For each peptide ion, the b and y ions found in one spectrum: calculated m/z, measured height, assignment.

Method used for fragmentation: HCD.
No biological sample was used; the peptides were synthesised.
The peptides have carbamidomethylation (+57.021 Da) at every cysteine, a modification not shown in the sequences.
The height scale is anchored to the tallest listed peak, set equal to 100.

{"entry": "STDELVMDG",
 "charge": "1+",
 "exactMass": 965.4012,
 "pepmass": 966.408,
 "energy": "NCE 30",
 "ms2": [[189.087,8,"b2"],[304.114,27,"b3"],[322.107,14,"y3"],[421.175,4,"y4"],[433.157,100,"b4"],[546.241,77,"b5"],[645.309,27,"b6"]]}

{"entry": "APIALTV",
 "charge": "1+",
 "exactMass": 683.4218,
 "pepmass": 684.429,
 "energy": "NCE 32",
 "ms2": [[169.097,23,"b2"],[219.134,15,"y2"],[282.181,70,"b3"],[332.218,2,"y3"],[353.218,100,"b4"],[403.255,3,"y4"],[466.302,38,"b5"],[567.350,15,"b6"],[613.392,5,"y6"]]}

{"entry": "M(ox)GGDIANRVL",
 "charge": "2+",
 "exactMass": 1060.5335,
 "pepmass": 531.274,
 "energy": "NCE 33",
 "ms2": [[205.064,22,"b2"],[262.086,8,"b3"],[377.113,24,"b4"],[387.271,10,"y3"],[490.197,2,"b5"],[501.314,30,"y4"],[572.352,100,"y5"],[675.277,2,"b7"],[685.436,41,"y6"],[800.462,24,"y7"],[857.484,30,"y8"],[914.505,40,"y9"]]}

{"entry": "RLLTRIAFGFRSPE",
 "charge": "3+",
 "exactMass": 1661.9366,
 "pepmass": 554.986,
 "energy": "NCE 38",
 "ms2": [[148.060,14,"y1"],[245.113,100,"y2"],[270.192,6,"b2"],[320.716,49,"b5++"],[332.145,14,"y3"],[377.258,3,"b6++"],[383.277,24,"b3"],[412.777,5,"b7++"],[420.206,7,"y7++"],[484.324,16,"b4"],[486.311,6,"b8++"],[488.246,10,"y4"],[514.822,34,"b9++"],[588.356,28,"b10++"],[590.317,7,"y10++"],[635.315,7,"y5"],[640.841,10,"y11++"],[666.407,8,"b11++"],[692.336,53,"y6"],[697.383,31,"y12++"],[753.925,47,"y13++"],[839.405,41,"y7"],[910.442,35,"y8"],[1023.526,19,"y9"]]}

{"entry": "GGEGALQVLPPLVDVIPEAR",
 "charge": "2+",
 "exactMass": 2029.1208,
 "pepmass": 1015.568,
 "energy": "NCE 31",
 "ms2": [[175.119,2,"y1"],[244.093,3,"b3"],[246.156,3,"y2"],[301.114,2,"b4"],[372.151,5,"b5"],[472.251,13,"y4"],[485.235,7,"b6"],[585.336,3,"y5"],[603.348,11,"y11++"],[613.294,5,"b7"],[684.404,11,"y6"],[712.362,11,"b8"],[799.431,4,"y7"],[825.446,7,"b9"],[898.499,2,"y8"],[1011.583,1,"y9"],[1108.636,6,"y10"],[1205.689,100,"y11"],[1318.773,25,"y12"],[1417.841,10,"y13"],[1545.900,5,"y14"],[1658.984,2,"y15"]]}

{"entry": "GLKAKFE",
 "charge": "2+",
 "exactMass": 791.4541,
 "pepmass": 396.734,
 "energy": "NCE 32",
 "ms2": [[148.060,53,"y1"],[171.113,18,"b2"],[295.129,64,"y2"],[299.208,6,"b3"],[311.682,26,"y5++"],[323.208,5,"b6++"],[368.224,9,"y6++"],[370.245,28,"b4"],[423.224,46,"y3"],[494.261,79,"y4"],[498.340,6,"b5"],[622.356,100,"y5"],[645.408,4,"b6"]]}

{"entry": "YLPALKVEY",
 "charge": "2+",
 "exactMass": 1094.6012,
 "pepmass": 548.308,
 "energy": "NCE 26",
 "ms2": [[182.081,7,"y1"],[277.155,14,"b2"],[410.234,100,"y7++"],[466.776,1,"y8++"],[538.287,2,"y4"],[651.371,3,"y5"],[722.408,3,"y6"],[819.461,40,"y7"]]}

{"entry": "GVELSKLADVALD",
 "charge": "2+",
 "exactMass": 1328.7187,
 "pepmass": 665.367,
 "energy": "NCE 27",
 "ms2": [[134.045,3,"y1"],[157.097,18,"b2"],[247.129,79,"y2"],[286.140,30,"b3"],[318.166,15,"y3"],[399.224,14,"b4"],[417.234,3,"y4"],[457.253,10,"b9++"],[486.256,7,"b5"],[506.787,36,"b10++"],[532.261,2,"y5"],[542.306,21,"b11++"],[598.848,3,"b12++"],[614.351,9,"b6"],[716.383,1,"y7"],[727.435,12,"b7"],[798.472,25,"b8"],[844.477,4,"y8"],[913.499,34,"b9"],[931.509,12,"y9"],[1012.567,36,"b10"],[1044.594,8,"y10"],[1083.604,100,"b11"],[1173.636,5,"y11"]]}

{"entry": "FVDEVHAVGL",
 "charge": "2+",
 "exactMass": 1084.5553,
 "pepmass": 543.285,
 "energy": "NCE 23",
 "ms2": [[132.102,3,"y1"],[189.123,20,"y2"],[247.144,42,"b2"],[288.192,1,"y3"],[359.229,1,"y4"],[362.171,5,"b3"],[399.693,5,"b7++"],[449.227,7,"b8++"],[469.751,3,"y9++"],[477.738,6,"b9++"],[491.214,3,"b4"],[496.288,6,"y5"],[595.356,5,"y6"],[724.399,6,"y7"],[727.341,3,"b6"],[798.378,6,"b7"],[839.426,100,"y8"],[897.446,23,"b8"],[938.494,9,"y9"],[954.468,5,"b9"]]}

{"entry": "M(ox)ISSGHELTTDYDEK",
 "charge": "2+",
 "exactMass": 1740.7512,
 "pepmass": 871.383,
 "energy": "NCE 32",
 "ms2": [[147.113,68,"y1"],[261.127,63,"b2"],[276.155,81,"y2"],[348.159,25,"b3"],[391.182,63,"y3"],[554.246,100,"y4"],[625.780,21,"y10++"],[629.271,39,"b6"],[654.291,26,"y11++"],[669.273,28,"y5"],[741.323,81,"y13++"],[770.320,42,"y6"],[984.452,40,"y8"],[1113.495,60,"y9"],[1188.520,33,"b11"],[1250.554,37,"y10"],[1307.575,21,"y11"],[1394.607,26,"y12"],[1481.639,51,"y13"]]}

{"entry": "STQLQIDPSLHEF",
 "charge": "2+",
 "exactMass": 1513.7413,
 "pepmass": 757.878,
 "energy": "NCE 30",
 "ms2": [[166.086,2,"y1"],[189.087,8,"b2"],[295.129,1,"y2"],[317.146,43,"b3"],[365.182,2,"y6++"],[430.230,30,"b4"],[432.188,41,"y3"],[545.272,5,"y4"],[558.288,12,"b5"],[632.304,5,"y5"],[663.838,2,"y11++"],[671.372,7,"b6"],[729.357,100,"y6"],[786.399,1,"b7"],[844.384,36,"y7"],[957.468,30,"y8"],[1085.526,20,"y9"],[1198.610,21,"y10"],[1326.669,2,"y11"]]}

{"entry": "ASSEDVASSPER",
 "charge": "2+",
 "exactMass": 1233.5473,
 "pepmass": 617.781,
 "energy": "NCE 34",
 "ms2": [[159.076,8,"b2"],[175.119,13,"y1"],[246.108,1,"b3"],[375.151,1,"b4"],[401.214,14,"y3"],[488.246,19,"y4"],[490.178,7,"b5"],[575.278,50,"y5"],[589.246,3,"b6"],[646.315,100,"y6"],[745.384,32,"y7"],[860.411,39,"y8"],[989.453,11,"y9"],[1076.485,10,"y10"],[1163.517,2,"y11"]]}

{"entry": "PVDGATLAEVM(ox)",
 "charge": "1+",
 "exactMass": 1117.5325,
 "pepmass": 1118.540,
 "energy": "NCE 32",
 "ms2": [[166.053,26,"y1"],[197.128,32,"b2"],[265.122,43,"y2"],[312.155,75,"b3"],[440.214,98,"b5"],[541.262,100,"b6"],[654.346,58,"b7"],[725.383,55,"b8"],[854.425,94,"b9"],[953.494,35,"b10"]]}

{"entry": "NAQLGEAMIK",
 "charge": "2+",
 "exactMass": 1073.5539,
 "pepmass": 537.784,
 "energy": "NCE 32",
 "ms2": [[147.113,19,"y1"],[186.087,38,"b2"],[260.197,19,"y2"],[314.146,71,"b3"],[324.673,1,"y6++"],[381.215,1,"y7++"],[391.237,13,"y3"],[427.230,8,"b4"],[445.244,3,"y8++"],[462.274,27,"y4"],[591.317,7,"y5"],[648.339,100,"y6"],[684.331,1,"b7"],[761.423,80,"y7"],[889.481,28,"y8"],[960.518,3,"y9"]]}